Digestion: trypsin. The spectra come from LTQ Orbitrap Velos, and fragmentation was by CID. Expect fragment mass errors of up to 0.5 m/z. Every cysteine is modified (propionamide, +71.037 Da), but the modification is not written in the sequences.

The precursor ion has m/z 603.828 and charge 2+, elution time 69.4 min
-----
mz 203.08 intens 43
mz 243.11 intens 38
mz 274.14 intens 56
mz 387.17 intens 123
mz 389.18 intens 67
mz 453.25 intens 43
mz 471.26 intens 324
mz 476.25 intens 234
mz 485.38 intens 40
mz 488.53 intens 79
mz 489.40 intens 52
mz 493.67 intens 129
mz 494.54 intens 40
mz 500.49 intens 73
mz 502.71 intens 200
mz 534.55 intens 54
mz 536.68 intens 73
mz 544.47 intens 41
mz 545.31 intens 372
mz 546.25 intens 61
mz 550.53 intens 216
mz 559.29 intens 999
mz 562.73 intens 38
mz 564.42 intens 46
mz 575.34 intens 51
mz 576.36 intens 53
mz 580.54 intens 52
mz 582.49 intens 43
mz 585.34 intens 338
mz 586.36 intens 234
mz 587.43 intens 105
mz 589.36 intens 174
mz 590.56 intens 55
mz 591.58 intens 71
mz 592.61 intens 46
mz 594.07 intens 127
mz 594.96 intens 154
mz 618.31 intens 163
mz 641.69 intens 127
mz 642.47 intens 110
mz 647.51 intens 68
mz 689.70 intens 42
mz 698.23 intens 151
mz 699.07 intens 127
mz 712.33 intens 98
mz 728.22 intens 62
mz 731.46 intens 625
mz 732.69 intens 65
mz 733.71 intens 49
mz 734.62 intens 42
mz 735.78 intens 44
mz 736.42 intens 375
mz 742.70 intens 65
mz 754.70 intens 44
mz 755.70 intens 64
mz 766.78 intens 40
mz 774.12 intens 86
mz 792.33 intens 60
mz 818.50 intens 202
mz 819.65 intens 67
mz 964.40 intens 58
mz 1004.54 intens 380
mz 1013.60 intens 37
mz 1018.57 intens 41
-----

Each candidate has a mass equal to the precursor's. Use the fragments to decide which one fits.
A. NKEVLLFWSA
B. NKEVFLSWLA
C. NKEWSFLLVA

Option B, NKEVFLSWLA. For the b and y ions, the match counts are 5 for A, 14 for B and 7 for C.

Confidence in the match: 0.99
Fragment assignments:
203.08 y2
389.18 y3
476.25 y4
589.36 y5
736.42 y6
243.11 b2
471.26 b4
618.31 b5
731.46 b6
818.50 b7
1004.54 b8
502.71 b8++
559.29 b9++
453.25 b4-H2O
594.96 p-H2O++
590.56 y5 13C
819.65 b7 13C